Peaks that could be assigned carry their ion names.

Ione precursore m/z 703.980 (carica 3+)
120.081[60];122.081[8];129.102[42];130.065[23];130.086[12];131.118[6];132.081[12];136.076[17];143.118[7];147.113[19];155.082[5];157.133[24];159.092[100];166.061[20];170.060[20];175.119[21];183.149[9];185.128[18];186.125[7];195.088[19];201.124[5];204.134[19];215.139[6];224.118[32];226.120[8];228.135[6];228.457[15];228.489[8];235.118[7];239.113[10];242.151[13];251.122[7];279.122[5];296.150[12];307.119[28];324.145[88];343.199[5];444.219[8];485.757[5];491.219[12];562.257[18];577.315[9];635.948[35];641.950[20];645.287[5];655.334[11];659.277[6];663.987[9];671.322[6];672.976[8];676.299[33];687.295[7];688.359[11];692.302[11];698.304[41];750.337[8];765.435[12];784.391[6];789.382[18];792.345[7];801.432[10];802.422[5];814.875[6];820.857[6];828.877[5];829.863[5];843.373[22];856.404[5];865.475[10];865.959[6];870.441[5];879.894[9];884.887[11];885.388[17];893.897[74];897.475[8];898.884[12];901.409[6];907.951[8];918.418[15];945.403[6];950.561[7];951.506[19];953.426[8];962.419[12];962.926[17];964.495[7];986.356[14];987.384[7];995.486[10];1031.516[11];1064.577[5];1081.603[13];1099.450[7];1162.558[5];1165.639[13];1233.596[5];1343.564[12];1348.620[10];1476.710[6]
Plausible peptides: unidentified

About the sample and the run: The origin of the sample is Homo sapiens. The sample: strain: HEK-293T; material: nuclear extract; extract: mNeonGreen-Trap immunoprecipitation. Cleavage enzyme: trypsin. Recorded with HCD fragmentation (instrument: Orbitrap Exploris 480).